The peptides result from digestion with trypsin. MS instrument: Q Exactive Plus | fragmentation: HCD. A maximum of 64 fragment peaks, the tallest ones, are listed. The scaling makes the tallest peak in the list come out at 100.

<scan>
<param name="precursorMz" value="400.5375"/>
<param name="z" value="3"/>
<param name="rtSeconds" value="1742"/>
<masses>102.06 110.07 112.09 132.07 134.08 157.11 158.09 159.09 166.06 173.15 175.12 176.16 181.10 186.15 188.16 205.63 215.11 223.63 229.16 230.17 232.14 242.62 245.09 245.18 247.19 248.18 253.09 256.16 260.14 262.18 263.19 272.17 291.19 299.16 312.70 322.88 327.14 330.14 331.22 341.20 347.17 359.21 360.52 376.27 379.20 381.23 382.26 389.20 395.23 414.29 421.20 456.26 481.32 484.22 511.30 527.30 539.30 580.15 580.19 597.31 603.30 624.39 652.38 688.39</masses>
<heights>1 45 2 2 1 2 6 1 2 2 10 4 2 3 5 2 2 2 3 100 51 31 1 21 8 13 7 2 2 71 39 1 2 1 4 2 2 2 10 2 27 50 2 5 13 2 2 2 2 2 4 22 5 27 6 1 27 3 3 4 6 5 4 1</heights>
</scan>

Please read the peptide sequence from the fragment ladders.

The precursor at m/z 400.5375 with charge 3+ has a neutral mass of 1198.591 Da.

Starting from water plus a proton (19.018), the y series reads from the C-terminus:
y1 175.12: +156.10 = R
y2 232.14: +57.02 = G
y3 347.17: +115.03 = D
y4 484.22: +137.05 = H
y5 597.31: +113.09 = L/I
Delta mass, final y ion to intact peptide (MH+): 602.29 = an unresolved gap

Series: b; read from: N-terminus; start: a proton (1.007):
b1 359.21: +358.20 = E with the terminal +229.16
b2 456.26: +97.05 = P
b3 603.30: +147.04 = M(+15.99)

The spectrum is assigned to (+229.16)-EPM(+15.99)IHDGR, calculated mass 1198.597 Da. Caveat: nothing in these steps tells L from I.

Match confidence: 99%
Ion assignments: E immonium = 102.06, H immonium = 110.07, R-NH3 immonium = 112.09, y_1-H2O = 157.11, y_1-NH3 = 158.09, y_1 = 175.12, y_2-NH3 = 215.11, cleaved tag = 230.17, y_2 = 232.14, y_4 2+ = 242.62, PM(+15.99) internal = 245.09, HD internal = 253.09, y_5 2+ = 299.16, y_3-NH3 = 330.14, a_1 = 331.22, y_3 = 347.17, b_1 = 359.21, precursor-CH4SO 3+ = 379.20, y_7-CH4SO 2+ = 389.20, y_7 2+ = 421.20, b_2 = 456.26, y_4 = 484.22, b_3-CH4SO = 539.30, y_5 = 597.31, b_3 = 603.30, b_4-CH4SO = 652.38